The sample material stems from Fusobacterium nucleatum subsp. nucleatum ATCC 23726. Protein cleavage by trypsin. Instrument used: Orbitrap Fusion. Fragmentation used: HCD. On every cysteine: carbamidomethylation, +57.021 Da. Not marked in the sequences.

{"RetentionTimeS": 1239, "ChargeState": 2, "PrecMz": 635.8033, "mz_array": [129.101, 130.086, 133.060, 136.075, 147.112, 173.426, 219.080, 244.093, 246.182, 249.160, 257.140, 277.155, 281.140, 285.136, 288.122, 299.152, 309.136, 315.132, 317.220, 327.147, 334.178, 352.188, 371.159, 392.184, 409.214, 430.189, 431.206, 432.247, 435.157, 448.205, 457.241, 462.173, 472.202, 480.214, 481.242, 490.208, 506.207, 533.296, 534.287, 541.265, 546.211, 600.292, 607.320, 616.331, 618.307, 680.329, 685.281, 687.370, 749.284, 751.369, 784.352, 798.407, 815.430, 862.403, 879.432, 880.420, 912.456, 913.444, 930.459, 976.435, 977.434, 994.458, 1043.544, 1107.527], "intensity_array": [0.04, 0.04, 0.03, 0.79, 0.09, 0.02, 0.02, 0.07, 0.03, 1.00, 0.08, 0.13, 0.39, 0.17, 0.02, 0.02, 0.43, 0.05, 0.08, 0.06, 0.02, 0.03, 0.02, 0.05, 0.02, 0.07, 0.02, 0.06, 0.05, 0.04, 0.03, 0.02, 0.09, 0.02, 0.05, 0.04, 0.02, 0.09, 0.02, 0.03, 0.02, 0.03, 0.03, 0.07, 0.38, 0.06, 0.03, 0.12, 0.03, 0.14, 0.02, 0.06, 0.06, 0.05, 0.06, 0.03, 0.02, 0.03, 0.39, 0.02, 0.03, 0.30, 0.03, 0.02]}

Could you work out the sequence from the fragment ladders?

Charge 2+ and m/z 635.8033 put the neutral mass of the precursor at 1269.592 Da.

y ions, from the C-terminus, starting at water plus a proton (19.018):
y1 147.112: +128.094 = K
y2 246.182: +99.070 = V
y3 317.220: +71.038 = A
y4 432.247: +115.027 = D
y5 533.296: +101.049 = T
y6 680.329: +147.033 = M(+15.99)
y7 751.369: +71.040 = A
y8 879.432: +128.063 = Q
y9 994.458: +115.026 = D
Remainder from the last y ion to MH+: 276.14 = maybe L/I + Y; order not shown

Series: b; read from: N-terminus; start: a proton (1.007):
b2 277.155: +276.148 = maybe L/I + Y; order not shown
b3 392.184: +115.029 = D

Partial sequence: [276.148 Da]DQAM[Oxidation]TDAVK.

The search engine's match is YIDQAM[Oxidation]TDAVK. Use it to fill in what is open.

Gap 276.148 -> YI (276.147)
Its calculated mass is 1269.591 Da, and the precursor gives 1269.592.

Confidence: confident, 99%
Peak identities: 129.10: y1-H2O, 130.09: y1-NH3, 136.08: immonium Y, 147.11: y1, 219.08: internal-AM[Oxidation], 244.09: internal-DQ, 246.18: y2, 249.16: a2, 277.16: b2, 288.12: internal-TDA, 315.13: internal-DQA, 317.22: y3, 392.18: b3, 432.25: y4, 435.16: internal-AM[Oxidation]TD, 533.30: y5, 616.33: y6-CH4SO, 680.33: y6, 687.37: y7-CH4SO, 751.37: y7, 815.43: y8-CH4SO, 862.40: y8-NH3, 879.43: y8, 930.46: y9-CH4SO, 976.44: y9-H2O, 977.43: y9-NH3, 994.46: y9, 1043.54: y10-CH4SO